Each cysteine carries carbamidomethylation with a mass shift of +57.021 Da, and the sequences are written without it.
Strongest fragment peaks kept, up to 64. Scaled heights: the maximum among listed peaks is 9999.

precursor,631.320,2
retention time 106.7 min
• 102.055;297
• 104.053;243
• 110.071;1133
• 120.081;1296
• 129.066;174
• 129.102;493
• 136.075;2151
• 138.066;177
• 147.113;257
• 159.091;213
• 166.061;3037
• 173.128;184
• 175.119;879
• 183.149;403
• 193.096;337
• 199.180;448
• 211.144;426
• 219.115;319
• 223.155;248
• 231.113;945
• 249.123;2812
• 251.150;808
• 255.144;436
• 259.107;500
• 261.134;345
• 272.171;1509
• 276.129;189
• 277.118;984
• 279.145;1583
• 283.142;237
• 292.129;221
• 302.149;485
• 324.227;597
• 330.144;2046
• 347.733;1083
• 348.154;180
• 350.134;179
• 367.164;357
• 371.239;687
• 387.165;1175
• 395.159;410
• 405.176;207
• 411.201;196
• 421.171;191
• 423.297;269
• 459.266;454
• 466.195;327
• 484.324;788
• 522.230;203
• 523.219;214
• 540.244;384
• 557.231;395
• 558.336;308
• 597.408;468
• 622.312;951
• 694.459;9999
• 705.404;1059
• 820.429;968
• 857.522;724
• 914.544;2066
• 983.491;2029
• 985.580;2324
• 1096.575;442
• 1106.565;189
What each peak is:
175.119  y1
459.266  y4
558.336  y5
705.404  y6
820.429  y7
983.491  y8
1096.575  y9
166.061  b1
279.145  b2
557.231  b4
261.134  b2-H2O
138.066  a1
251.150  a2
622.312  p-H2O²⁺
110.071  imm(H)
120.081  imm(F)
136.075  imm(Y)
Peptide call: (+27.99)-HLYDFVGNIR (confidence 0.85)
Molecular formula: C58H84N16O16 | Theoretical neutral mass: 1260.6251 Da | Bond coverage: 7 of 9 | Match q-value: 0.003 | Precursor neutral mass: 1260.625 Da | Stretches of unproven order: G7-I9

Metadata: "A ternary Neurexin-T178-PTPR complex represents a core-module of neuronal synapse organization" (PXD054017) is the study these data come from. Species in the dataset: Mus musculus and Rattus norvegicus. Sample conditions: material: brain membrane fraction; treatment: none (input membranes); method: Q Exactive HF-X, HCD top25. Enzyme used for proteolysis: trypsin. MS2 fragmentation method: HCD.